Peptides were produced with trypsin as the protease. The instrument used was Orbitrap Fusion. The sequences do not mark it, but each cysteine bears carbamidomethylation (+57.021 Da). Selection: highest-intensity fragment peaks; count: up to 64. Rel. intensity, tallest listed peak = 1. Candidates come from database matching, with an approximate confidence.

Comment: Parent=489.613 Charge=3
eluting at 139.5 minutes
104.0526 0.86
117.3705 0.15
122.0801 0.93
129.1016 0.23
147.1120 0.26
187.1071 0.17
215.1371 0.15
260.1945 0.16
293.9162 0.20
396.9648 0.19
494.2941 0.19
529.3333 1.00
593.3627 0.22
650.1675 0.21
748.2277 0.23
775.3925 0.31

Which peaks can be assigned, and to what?
147.11 -> y1+ | 260.19 -> y2+ | 494.29 -> y4+ | 593.36 -> y5+ | 529.33 -> b5+ | 775.39 -> b7+ | 129.10 -> y1-H2O+ | 104.05 -> immonium M

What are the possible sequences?
KTVTVMDVVYALK [0.99]

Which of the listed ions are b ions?
b5 and b7.

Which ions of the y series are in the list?
y1, y2, y4 and y5.

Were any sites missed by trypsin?
The number of missed sites is 1: after K1.